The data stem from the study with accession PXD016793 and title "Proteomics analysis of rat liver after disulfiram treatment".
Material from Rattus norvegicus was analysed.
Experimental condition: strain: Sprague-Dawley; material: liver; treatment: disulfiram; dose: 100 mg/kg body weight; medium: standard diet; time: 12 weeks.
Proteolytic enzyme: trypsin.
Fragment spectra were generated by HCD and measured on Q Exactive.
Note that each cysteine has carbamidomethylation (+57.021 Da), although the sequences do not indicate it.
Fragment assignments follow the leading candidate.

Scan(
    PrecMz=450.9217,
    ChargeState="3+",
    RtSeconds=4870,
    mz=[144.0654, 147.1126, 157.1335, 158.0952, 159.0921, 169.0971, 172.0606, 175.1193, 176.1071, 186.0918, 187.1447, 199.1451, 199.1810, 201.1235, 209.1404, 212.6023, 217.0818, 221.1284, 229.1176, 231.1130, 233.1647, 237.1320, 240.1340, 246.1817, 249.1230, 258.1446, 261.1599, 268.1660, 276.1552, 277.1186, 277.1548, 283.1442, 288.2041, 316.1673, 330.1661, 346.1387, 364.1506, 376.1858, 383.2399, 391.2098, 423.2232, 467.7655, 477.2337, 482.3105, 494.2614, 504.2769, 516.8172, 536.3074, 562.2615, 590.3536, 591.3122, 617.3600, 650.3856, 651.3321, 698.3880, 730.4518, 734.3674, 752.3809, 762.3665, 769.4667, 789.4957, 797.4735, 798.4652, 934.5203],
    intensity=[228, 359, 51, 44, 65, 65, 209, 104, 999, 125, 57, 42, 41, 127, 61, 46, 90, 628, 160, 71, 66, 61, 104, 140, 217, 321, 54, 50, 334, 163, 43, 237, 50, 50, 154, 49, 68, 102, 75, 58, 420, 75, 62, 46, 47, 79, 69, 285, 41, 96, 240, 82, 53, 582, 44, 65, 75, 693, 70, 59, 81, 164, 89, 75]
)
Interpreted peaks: y1 = 147.1126, y2 = 246.1817, y3 = 383.2399, y4 = 482.3105, y7 = 789.4957, y9(2+) = 516.8172, y10(2+) = 590.3536, b1 = 172.0606, b4 = 562.2615, a1 = 144.0654
Likeliest peptide: [Acetyl]-EFSRPPLVHVK [0.99]
Formula: C63H99N17O16
Theoretical neutral mass: 1349.7456 Da
Backbone bonds with an ion: 7 of 10
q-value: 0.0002
Source protein: Sulfotransferase 1A1 (Sult1a1, P17988)
Position in protein: 2-12
Species: Rattus norvegicus
Order taken from the database: S3-R4, P5-L7
Probably mixed in: FTDLFEK [z=2] - b2 = 249.1230, y2 = 276.1552, b3 = 364.1506, y3 = 423.2232, b4 = 477.2337, y4 = 536.3074, y5 = 651.3321, y6 = 752.3809